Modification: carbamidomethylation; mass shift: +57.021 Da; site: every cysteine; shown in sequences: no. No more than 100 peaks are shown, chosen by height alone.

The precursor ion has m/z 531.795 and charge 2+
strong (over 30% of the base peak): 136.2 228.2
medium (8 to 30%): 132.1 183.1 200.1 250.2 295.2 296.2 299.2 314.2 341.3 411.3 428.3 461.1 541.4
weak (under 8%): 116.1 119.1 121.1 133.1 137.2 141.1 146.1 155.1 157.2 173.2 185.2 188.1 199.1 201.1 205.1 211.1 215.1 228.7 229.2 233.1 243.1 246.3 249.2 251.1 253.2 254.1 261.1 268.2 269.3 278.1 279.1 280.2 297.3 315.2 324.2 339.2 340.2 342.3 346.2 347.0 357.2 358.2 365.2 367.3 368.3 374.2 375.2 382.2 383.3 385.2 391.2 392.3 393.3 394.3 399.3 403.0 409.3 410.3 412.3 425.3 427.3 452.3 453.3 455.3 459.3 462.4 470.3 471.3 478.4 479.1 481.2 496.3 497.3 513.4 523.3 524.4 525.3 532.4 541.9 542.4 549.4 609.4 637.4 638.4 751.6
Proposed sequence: LNLEAINYL
Probability: 99%
Modifications: none | Theoretical neutral mass: 1061.5757 Da | Explained intensity: 43% | Cleavage: one end was not made by the enzyme | Order not shown by the fragments: L1-N2
Assigned peaks: 132.1 = y1 | 136.2 = imm. Y | 200.1 = a2 | 211.1 = b2-NH3 | 228.2 = b2 | 295.2 = y2 | 324.2 = b3-NH3 | 341.3 = b3 | 391.2 = y3-H2O | 409.3 = y3 | 453.3 = b4-NH3 | 470.3 = b4 | 471.3 = b4 isotope | 524.4 = b5-NH3 | 525.3 = b5-NH3 isotope | 541.4 = b5 | 637.4 = b6-NH3

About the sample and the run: Proteolysis was carried out with trypsin. The technique used to fragment the peptides was HCD. Expect fragment mass errors of up to 0.5 m/z.